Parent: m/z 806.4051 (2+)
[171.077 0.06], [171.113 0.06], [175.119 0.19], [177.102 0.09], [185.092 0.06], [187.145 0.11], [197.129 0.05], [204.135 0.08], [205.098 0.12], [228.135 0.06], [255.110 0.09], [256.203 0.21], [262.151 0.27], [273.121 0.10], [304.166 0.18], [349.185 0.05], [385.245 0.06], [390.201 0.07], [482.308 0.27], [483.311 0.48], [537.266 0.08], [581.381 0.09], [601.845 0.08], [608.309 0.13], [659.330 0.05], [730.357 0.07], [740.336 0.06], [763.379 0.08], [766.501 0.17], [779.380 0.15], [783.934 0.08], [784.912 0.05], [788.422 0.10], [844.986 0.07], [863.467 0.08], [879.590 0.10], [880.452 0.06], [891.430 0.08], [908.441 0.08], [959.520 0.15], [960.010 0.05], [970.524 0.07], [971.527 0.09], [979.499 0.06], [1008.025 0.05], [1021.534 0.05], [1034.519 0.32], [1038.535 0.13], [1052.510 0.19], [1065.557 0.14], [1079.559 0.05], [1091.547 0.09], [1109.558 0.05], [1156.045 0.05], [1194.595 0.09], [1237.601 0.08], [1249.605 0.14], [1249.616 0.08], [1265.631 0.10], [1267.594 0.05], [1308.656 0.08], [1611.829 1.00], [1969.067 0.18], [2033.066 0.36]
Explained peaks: y3 at 390.20, y4 at 537.27, y5 at 608.31, y7 at 908.44, y8 at 1021.53, y10 at 1237.60, y11 at 1308.66, b2 at 205.10, b3 at 304.17, y7-17 at 891.43, y9-17 at 1091.55, a2 at 177.10
Suggested sequence: GFVAESLEK(carb)AFNEK (toss-up)
Neutral mass: 1610.796 Da

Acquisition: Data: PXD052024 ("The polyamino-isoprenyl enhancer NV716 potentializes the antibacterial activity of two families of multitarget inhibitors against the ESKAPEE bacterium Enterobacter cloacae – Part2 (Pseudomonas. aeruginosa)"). Sampled organism(s): Pseudomonas aeruginosa BWHPSA046. The enzyme used for digestion was trypsin. MS used: Q Exactive Plus. These are deconvoluted peaks, so an ion of higher charge, the precursor included, can appear at its 1+ m/z.